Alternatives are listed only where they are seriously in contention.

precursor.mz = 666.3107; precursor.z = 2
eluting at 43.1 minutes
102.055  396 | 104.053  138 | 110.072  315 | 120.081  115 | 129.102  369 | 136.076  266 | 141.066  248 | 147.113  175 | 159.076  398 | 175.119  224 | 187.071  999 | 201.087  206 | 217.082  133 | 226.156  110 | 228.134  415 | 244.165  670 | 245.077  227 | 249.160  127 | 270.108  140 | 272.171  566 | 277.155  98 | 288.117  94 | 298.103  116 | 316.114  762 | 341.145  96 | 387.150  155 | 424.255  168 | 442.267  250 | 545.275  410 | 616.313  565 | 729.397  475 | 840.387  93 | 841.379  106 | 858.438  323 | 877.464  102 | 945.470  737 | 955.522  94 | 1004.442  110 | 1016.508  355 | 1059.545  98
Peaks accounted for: 102.06 is imm. E; 129.10 is y1-H2O; 147.11 is y1; 159.08 is a2; 187.07 is b2; 201.09 is EA internal; 217.08 is SE internal; 226.16 is y2-H2O; 244.17 is y2; 245.08 is DE internal; 288.12 is a3; 298.10 is b3-H2O; 316.11 is b3; 387.15 is b4; 424.26 is y4-H2O; 442.27 is y4; 545.28 is y5; 616.31 is y6; 729.40 is y7; 858.44 is y8; 945.47 is y9; 1016.51 is y10
Top candidate: ADEASELACPTPK (99%)
PTMs: none
Monoisotopic mass: 1330.6075 Da
Matched intensity: 71%
Bond coverage: 10 of 12
Protein: Fatty acid synthase (FASN, P49327)
Species: Homo sapiens
Neutral mass: 1330.607 Da
Stretches of unproven order: A1-D2, P10-T11

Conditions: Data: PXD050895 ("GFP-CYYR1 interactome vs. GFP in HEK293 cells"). Organism(s): Homo sapiens. Sample details: strain: HEK293; material: cell lysate; extract: GFP-Trap affinity pull-down. Protein digestion was performed with trypsin. Measured on Q Exactive HF-X (HCD).